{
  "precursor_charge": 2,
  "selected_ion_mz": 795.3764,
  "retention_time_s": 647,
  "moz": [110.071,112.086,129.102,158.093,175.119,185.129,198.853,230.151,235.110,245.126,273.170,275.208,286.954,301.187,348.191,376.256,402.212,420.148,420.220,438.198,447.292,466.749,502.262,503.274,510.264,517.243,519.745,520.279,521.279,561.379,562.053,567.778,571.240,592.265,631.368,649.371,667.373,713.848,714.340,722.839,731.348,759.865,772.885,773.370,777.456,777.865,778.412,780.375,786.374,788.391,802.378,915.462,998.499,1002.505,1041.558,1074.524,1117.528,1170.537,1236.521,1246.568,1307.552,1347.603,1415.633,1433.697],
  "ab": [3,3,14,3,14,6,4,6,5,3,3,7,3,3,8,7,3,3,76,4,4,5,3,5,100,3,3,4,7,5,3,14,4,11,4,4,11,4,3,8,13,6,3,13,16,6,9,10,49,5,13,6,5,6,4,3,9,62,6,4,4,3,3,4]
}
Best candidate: AGPTEDSIARGDASSR (probable, 90%)
Formula: C62H104N22O27 | Theoretical neutral mass: 1588.7441 Da | Precursor error: -3.7 ppm | Intensity explained: 68% | Bonds covered: 8 of 15 | Protein: Peptidase C39-like domain-containing protein (Amuc_0690, B2UPZ2) | Position in protein: 177-192 | Order not shown by the fragments: P3-E5, I8-R10, G11-D12, A13-S15
Assigned peaks: 175.119 -> y1, 420.220 -> y4, 592.265 -> y6, 466.749 -> y9++, 510.264 -> y10++, 567.778 -> y11++, 731.348 -> y14++, 759.865 -> y15++, 571.240 -> b6, 998.499 -> b10, 1170.537 -> b12, 1415.633 -> b15, 158.093 -> y1-NH3, 245.126 -> y2-NH3, 402.212 -> y4-H2O, 517.243 -> y5-H2O, 802.378 -> y8-NH3, 915.462 -> y9-NH3, 1002.505 -> y10-NH3, 1117.528 -> y11-NH3, 1246.568 -> y12-NH3, 1347.603 -> y13-NH3, 722.839 -> y14-NH3++, 438.198 -> b5-H2O, 519.745 -> b11-NH3++, 786.374 -> p-H2O++, 185.129 -> internal IA, 112.086 -> imm(R-NH3)

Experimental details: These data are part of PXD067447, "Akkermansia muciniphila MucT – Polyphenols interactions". The sample originates from Akkermansia muciniphila ATCC BAA-835. Sample details: strain: MucT (ATCC BAA-835); material: cells; medium: basal medium; treatment: vehicle control; time: 12 h. Proteins were subjected to digestion with trypsin. The peptide ions were fragmented by HCD; the mass spectrometer was Orbitrap Exploris 480.